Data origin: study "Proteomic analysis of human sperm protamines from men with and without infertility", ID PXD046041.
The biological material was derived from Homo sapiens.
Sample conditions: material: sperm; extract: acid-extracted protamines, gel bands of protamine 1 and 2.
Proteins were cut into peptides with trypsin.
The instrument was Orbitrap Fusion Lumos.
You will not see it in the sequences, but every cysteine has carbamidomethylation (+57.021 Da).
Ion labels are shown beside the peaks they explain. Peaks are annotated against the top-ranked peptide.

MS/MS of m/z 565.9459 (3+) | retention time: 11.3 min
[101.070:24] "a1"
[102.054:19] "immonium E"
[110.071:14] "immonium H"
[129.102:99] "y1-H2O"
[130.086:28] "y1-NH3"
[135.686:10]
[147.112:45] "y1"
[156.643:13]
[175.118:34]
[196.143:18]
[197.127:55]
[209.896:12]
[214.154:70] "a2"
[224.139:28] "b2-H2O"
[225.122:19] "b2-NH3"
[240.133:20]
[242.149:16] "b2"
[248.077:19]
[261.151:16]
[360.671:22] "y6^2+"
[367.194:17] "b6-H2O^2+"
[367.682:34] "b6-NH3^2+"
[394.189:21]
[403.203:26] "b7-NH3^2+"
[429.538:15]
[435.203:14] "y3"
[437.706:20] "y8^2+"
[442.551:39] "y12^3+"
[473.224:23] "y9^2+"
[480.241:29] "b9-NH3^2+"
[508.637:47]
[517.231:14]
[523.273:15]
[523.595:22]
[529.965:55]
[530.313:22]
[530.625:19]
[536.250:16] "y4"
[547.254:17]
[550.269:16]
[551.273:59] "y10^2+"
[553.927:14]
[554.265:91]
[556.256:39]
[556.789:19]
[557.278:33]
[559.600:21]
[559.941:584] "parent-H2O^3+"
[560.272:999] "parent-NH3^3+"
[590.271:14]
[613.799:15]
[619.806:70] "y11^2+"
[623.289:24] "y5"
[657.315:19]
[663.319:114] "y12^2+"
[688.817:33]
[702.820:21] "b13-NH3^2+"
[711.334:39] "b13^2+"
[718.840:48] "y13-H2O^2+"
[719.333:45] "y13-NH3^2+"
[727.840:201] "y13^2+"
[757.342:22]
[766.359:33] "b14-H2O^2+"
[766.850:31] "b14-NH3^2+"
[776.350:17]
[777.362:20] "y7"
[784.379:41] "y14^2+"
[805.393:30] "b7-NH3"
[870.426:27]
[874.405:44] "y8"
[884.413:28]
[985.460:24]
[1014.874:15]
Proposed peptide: QLESHRAPGPSTCQK (confident, 99%)
PTMs: only the fixed ones | Elemental formula: C69H114N24O24S | Intensity explained: 77% | Taxon: Homo sapiens | Measured neutral mass: 1694.816 Da